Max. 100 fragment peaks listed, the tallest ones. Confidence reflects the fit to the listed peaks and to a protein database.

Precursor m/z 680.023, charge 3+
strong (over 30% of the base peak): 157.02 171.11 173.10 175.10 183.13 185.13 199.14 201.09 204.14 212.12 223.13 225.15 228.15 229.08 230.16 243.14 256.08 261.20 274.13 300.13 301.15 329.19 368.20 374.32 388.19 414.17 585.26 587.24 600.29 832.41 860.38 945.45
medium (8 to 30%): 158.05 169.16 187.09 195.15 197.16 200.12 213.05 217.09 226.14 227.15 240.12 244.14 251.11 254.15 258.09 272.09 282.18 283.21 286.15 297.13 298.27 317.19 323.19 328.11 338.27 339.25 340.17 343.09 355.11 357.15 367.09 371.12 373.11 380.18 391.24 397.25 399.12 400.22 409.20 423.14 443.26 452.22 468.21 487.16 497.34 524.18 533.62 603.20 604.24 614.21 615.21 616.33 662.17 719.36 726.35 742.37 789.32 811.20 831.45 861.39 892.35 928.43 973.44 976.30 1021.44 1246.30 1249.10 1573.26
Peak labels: 204.14 (y2 +GK), 261.20 (y3 +G), 374.32 (y4 +L), 587.24 (y6 +NV), 789.32 (y8 +SD), 860.38 (y9 +A), 973.44 (y10 +I), 487.16 (y10^2), 157.02 (b1 +(+27.99)-Q), 228.15 (b2 +A), 329.19 (b3 +T), 742.37 (b7), 928.43 (b9 +VS), 533.62 (b10^2 +H), 726.35 (b14^2), 243.14 (y3-H2O), 616.33 (b12-H2O^2), 301.15 (a3)
Best candidate: (+27.99)-QATKGEVVSHIASDNVLGGK
Match probability: 0.90
Could also be: -
Modifications: formylation on the N-terminus
Theoretical neutral mass: 2037.0491 Da
Bond coverage: 12 of 19
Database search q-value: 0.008
Protein: Ribose import binding protein RbsB (rbsB, P02925)

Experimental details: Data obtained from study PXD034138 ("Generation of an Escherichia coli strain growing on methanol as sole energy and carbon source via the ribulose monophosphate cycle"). Species: Escherichia coli. Conditions of this sample: material: cells. For digestion, trypsin was used. Recorded on Orbitrap Fusion Lumos. The fragment scans are low resolution (about ±0.5 m/z).